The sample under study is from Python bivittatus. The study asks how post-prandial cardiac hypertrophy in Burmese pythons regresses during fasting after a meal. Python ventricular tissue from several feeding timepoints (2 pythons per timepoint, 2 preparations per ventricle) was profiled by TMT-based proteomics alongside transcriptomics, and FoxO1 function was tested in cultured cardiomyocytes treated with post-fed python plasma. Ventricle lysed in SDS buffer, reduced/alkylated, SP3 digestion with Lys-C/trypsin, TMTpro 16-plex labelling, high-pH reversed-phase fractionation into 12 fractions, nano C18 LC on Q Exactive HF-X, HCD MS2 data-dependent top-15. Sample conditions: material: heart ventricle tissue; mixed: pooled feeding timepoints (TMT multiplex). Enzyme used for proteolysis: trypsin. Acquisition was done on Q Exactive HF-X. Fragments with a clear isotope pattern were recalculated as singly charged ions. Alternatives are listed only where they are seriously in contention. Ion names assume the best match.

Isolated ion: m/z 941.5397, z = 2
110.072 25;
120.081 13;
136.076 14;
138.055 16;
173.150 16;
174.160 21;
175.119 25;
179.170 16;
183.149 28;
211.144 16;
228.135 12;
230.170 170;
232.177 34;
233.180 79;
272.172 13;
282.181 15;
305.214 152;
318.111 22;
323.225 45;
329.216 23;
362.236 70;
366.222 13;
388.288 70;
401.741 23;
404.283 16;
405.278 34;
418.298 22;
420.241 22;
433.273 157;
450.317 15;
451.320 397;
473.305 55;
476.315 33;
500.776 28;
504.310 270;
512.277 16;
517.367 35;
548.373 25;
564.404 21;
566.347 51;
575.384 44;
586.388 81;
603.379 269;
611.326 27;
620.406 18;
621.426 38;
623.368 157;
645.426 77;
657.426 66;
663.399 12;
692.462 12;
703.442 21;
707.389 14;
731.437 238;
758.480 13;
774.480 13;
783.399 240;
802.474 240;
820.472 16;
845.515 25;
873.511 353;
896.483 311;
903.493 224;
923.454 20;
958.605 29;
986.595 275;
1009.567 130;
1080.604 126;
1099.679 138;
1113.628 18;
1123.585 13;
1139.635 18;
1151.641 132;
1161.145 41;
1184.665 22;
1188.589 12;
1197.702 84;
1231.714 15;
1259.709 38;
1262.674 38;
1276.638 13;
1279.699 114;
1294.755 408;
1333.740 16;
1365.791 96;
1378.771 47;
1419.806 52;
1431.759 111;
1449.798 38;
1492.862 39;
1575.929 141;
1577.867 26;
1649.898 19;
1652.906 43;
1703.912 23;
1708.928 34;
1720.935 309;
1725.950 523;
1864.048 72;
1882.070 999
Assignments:
internal VQ	228.14
cleaved tag	305.21
b1	362.24
a2	405.28
b2	433.27
y1	451.32
a3	476.32
b3	504.31
y2	566.35
a4	575.38
b4	603.38
y3	623.37
a5	703.44
b5	731.44
a6	774.48
y4	783.40
b6	802.47
a7	845.52
b7	873.51
y5	896.48
a8	958.61
b8	986.60
y6	1009.57
y7	1080.60
b9	1099.68
y8	1151.64
a10	1231.71
b10	1259.71
y9-NH3	1262.67
y9	1279.70
y10	1378.77
b12	1431.76
y11	1449.80
precursor	1882.07
Best match: [TMTpro]-GAAVQAAILC[Carbamidomethyl]GDK[TMTpro]
Conf.: very high
PTMs: a TMTpro tag on the N-terminus, carbamidomethylation on C10 and a TMTpro tag on K13
Chemical formula: C69[13C]14H142N18[15N]4O24S
Precursor error: +0.5 ppm
Matched intensity: 60%
Backbone bonds with an ion: 12 of 12
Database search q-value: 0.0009
Protein's organism: Python bivittatus
Observed mass: 1881.065 Da
Cleavage: one end was not made by the enzyme
Order not shown by the fragments: none